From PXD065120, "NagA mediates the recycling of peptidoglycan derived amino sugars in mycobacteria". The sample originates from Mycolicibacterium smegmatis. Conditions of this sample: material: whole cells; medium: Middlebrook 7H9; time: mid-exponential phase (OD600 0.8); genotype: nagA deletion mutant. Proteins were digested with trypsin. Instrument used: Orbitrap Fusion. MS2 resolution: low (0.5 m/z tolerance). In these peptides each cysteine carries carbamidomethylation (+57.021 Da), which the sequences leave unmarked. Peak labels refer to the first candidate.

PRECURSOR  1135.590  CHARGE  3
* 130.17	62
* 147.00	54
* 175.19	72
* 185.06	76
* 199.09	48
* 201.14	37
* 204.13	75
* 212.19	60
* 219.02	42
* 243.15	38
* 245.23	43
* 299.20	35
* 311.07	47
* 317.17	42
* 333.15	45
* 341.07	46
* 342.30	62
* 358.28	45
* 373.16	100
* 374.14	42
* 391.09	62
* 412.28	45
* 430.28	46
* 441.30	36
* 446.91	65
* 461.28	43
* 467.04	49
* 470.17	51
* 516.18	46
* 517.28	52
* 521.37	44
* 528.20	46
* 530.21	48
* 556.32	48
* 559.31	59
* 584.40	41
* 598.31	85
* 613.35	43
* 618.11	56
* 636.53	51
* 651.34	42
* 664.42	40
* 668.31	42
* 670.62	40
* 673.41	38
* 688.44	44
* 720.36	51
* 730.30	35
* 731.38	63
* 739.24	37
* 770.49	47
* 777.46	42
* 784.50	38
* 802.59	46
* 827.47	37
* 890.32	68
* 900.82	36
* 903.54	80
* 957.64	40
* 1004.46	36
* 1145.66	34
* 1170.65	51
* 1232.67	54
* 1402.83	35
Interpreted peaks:
| m/z | ion |
|---|---|
| 147.00 | y1 |
| 204.13 | y2 |
| 317.17 | y3 |
| 430.28 | y4 |
| 517.28 | y5 |
| 731.38 | y7 |
| 802.59 | y8 |
| 903.54 | y9 |
| 1145.66 | y11 |
| 1232.67 | y12 |
| 1402.83 | y14 |
| 559.31 | b5 |
| 890.32 | b8 |
| 299.20 | y3-18 |
| 412.28 | y4-18 |
| 185.06 | b2-18 |
Peptide: AMLQDM(+15.99)AILTGGQVISEEVGLSLETADVSLLGK
Estimated probability: 60%
Could also be: AM(+15.99)LQDMAILTGGQVISEEVGLSLETADVSLLGK, probability 30%
The site of the modification is ambiguous.
Species: Mycolicibacterium smegmatis
Measured neutral mass: 3403.748 Da